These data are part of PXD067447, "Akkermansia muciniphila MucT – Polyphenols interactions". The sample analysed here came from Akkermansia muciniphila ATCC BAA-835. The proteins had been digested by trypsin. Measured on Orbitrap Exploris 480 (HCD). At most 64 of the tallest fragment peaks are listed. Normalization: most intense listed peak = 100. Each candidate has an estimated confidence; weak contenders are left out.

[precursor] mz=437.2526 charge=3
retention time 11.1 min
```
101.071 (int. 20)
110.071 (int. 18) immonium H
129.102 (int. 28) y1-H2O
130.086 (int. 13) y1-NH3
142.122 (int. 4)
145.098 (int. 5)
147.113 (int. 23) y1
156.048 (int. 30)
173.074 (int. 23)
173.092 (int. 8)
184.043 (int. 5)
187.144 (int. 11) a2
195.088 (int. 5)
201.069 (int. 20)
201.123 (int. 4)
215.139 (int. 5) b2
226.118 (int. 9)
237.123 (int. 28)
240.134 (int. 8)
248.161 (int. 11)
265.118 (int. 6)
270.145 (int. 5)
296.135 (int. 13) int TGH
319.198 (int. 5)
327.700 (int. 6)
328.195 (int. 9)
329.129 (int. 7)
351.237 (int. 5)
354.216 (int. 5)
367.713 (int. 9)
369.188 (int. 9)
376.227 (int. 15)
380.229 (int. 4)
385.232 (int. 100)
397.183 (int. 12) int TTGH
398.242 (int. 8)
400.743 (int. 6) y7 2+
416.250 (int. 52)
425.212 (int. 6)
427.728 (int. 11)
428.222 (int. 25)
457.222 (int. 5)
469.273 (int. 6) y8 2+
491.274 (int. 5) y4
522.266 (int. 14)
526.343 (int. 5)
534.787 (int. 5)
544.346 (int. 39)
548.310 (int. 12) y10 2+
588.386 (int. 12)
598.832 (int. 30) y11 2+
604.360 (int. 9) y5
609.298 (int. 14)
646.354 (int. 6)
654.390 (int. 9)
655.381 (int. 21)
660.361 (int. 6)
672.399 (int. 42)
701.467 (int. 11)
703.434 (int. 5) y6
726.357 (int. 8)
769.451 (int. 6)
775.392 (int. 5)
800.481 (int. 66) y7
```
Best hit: ITTGHPVLMGRK
P(correct): 99%
Modifications: none | Formula: C57H100N18O15S | Precursor mass error: +1.8 ppm | Intensity explained: 28% | Source protein: Dihydrofolate reductase (Amuc_2031, B2UP70) | Protein positions: 39-50 | Protein's organism: Akkermansia muciniphila | Order not fixed by the main ion series: T3-G4, M9-R11